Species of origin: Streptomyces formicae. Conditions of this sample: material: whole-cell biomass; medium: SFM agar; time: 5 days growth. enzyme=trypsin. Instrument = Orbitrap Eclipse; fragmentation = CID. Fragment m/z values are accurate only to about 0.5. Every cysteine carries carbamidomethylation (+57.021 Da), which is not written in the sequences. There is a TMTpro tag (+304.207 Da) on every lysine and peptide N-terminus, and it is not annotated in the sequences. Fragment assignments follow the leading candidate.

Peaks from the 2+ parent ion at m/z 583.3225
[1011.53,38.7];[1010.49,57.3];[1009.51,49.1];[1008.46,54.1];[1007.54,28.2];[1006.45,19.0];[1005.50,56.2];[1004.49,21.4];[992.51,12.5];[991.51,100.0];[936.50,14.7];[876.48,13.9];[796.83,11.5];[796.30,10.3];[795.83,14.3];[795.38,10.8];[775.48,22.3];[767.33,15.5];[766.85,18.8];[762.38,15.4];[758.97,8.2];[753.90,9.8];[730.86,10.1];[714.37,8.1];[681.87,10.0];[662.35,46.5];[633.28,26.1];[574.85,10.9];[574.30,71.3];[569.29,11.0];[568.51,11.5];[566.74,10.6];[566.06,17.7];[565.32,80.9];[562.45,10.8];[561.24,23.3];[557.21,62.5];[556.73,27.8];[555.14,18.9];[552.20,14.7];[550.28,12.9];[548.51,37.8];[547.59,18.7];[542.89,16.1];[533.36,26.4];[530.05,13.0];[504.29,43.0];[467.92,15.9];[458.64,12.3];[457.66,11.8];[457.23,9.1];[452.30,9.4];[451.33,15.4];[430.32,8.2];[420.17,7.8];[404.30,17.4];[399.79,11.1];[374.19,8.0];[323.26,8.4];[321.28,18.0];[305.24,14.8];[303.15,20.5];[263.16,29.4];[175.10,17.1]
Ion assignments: [(991.51, "b6"), (574.30, "prec-H2O++"), (662.35, "b3"), (504.29, "y4"), (533.36, "b2"), (633.28, "y5"), (775.48, "b4"), (404.30, "b1"), (175.10, "y1"), (762.38, "y6"), (876.48, "b5"), (992.51, "b6 13C"), (374.19, "y3-NH3")]
Ranking:
  VEEITDR | 0.50
  VEELTDR | 0.50
The I/L forms fit the peaks equally well.
Measured neutral mass: 1164.630 Da